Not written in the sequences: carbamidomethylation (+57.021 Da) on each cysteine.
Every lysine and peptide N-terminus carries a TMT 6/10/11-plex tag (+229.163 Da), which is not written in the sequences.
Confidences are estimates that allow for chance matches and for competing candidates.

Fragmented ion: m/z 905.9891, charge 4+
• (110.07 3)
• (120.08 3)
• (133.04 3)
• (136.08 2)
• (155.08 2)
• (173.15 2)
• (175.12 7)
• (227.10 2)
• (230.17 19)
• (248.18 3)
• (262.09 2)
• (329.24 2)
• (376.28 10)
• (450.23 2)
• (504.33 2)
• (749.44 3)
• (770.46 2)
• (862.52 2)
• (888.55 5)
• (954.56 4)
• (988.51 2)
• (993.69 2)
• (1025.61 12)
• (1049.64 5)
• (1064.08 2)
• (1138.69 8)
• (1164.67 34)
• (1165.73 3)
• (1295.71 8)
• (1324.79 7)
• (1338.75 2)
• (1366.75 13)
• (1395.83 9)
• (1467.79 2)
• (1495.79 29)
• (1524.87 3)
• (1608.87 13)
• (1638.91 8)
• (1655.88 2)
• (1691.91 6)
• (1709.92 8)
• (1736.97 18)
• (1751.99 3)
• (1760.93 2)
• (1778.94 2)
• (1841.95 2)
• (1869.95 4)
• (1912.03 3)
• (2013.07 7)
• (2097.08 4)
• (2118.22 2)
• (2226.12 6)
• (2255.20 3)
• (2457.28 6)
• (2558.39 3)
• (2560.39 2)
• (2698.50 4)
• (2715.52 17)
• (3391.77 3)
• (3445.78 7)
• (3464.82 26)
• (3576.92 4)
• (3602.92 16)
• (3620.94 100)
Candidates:
1) FSKVEDMAELTCLNEASVLHNLKER (confidence 0.99)
Mods: only the fixed ones
Molecular formula: C149[13C]12H265N38[15N]3O48S2
Calculated monoisotopic mass: 3619.9311 Da
Share of listed intensity explained: 69%
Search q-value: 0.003
Species: Homo sapiens
Precursor neutral mass: 3619.927 Da
Matched peaks:
175.12 y1 +R
888.55 y5
1025.61 y6 +H
1138.69 y7 +L
1324.79 y9 +SV
1395.83 y10 +A
1524.87 y11 +E
1638.91 y12 +N
1751.99 y13 +L
1912.03 y14 +C
2013.07 y15 +T
2255.20 y17 +EL
2457.28 y19 +MA
1049.64 b5
1164.67 b6 +D
1295.71 b7 +M
1366.75 b8 +A
1495.79 b9 +E
1608.87 b10 +L
1709.92 b11 +T
1869.95 b12 +C
2097.08 b14 +LN
2226.12 b15 +E
1691.91 b11-18
1338.75 a8
1467.79 a9
1841.95 a12
3620.94 precursor
262.09 int(TC)
110.07 imm. H
120.08 imm. F
133.04 imm. C(cam)
230.17 tag ion

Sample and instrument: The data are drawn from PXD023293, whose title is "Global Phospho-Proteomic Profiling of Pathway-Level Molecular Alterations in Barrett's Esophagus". The sample material stems from Homo sapiens. Conditions of this sample: material: esophageal biopsy; multiplexed: Barrett's esophagus, paired adjacent normal and non-Barrett's control biopsies. Protease for the digest: trypsin. Mass spectrometer: Q Exactive HF-X. Charge deconvolution was applied to those fragments whose charge was readable.